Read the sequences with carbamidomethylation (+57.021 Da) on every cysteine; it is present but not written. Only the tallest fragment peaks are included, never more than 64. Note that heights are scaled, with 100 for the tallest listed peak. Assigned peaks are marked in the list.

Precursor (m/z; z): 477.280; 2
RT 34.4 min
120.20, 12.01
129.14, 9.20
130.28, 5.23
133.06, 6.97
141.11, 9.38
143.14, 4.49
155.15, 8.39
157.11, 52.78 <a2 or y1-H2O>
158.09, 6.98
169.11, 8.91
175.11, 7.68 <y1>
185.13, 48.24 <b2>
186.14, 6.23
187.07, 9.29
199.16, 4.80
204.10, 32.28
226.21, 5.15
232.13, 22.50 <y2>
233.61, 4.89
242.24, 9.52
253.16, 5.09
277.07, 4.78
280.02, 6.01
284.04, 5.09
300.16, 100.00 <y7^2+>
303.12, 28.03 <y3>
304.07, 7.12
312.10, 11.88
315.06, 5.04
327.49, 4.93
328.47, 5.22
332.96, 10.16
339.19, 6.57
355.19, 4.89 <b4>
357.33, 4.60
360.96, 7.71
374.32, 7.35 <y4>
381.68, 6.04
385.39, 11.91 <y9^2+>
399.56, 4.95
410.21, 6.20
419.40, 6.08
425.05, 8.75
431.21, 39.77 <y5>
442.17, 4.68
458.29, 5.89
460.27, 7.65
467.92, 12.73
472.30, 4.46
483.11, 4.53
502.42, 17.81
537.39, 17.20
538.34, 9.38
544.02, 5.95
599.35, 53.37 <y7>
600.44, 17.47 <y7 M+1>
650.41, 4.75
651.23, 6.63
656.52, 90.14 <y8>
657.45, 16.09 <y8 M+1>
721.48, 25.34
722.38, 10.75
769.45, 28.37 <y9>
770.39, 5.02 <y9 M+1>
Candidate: ALLGPAGAAGR 99%
Modified residues: none
Formula: C41H72N14O12
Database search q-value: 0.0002
Measured neutral mass: 952.545 Da

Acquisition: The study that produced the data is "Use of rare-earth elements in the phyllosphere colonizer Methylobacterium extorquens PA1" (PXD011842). The biological source of the sample is Methylorubrum extorquens PA1. Sample details: strain: PA1; material: bacterial cells. The protein sample was treated with trypsin for digestion. Mass spectrometer: Orbitrap Fusion. Fragmentation method: HCD. The fragment scans are low resolution (about ±0.5 m/z).